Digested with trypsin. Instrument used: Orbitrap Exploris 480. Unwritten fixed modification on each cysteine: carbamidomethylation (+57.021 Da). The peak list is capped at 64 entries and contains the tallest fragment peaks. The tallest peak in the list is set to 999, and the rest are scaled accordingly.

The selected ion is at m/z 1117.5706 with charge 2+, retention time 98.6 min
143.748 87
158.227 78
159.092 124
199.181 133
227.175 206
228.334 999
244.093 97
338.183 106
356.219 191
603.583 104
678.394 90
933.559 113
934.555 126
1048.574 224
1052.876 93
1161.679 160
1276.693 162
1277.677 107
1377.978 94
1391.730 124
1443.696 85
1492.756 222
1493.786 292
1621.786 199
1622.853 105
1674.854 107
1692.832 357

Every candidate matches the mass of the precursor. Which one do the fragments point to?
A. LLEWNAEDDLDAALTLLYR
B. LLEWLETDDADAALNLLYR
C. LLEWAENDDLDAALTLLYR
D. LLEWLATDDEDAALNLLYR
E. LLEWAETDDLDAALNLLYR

Best fit: E

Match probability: 99%
Peak assignments:
- y2, 338.183
- y5, 678.394
- y8, 933.559
- y9, 1048.574
- y10, 1161.679
- y11, 1276.693
- y12, 1391.730
- y13, 1492.756
- y14, 1621.786
- y15, 1692.832
- b2, 227.175
- b3, 356.219
- y15-H2O, 1674.854
- a2, 199.181
- imm W, 159.092
- y8 13C, 934.555